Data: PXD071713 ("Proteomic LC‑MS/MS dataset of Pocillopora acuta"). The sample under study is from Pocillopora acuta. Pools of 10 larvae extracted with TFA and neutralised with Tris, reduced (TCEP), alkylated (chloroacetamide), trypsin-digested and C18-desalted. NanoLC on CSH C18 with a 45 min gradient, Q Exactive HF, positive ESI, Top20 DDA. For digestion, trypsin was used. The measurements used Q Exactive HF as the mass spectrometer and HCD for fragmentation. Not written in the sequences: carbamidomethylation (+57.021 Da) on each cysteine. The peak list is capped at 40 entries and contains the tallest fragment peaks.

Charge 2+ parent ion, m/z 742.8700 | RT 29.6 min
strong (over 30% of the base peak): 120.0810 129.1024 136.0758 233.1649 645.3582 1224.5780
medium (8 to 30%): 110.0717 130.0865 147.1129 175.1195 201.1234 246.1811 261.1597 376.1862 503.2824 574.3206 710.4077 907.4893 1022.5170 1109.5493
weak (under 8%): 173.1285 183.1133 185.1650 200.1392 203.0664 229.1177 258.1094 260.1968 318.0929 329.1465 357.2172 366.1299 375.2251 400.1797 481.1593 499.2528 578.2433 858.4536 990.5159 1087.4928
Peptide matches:
#1 FLDSDYVAAGAEVK - 0.99
Modifications: none; Formula: C67H101N15O23; Monoisotopic mass: 1483.7195 Da; Error: +4.0 ppm; Share of listed intensity explained: 86%; Backbone bonds with an ion: 10 of 13; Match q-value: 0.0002; Precursor neutral mass: 1483.725 Da; Stretches of unproven order: F1-L2, Y6-V7, G10-A11
Peak identities: imm F (120.0810), y1-18 (129.1024), y1-17 (130.0865), imm Y (136.0758), y1 (147.1129), internal LD-28 (201.1234), internal DS (203.0664), internal LD (229.1177), a2 (233.1649), y2 (246.1811), internal GAE (258.1094), b2 (261.1597), internal DSD (318.0929), internal AGAE (329.1465), y3-18 (357.2172), internal SDY (366.1299), y3 (375.2251), b3 (376.1862), internal DSDY (481.1593), y5 (503.2824), y6 (574.3206), b5 (578.2433), y7 (645.3582), y9 (907.4893), y10 (1022.5170), y11 (1109.5493), y12 (1224.5780)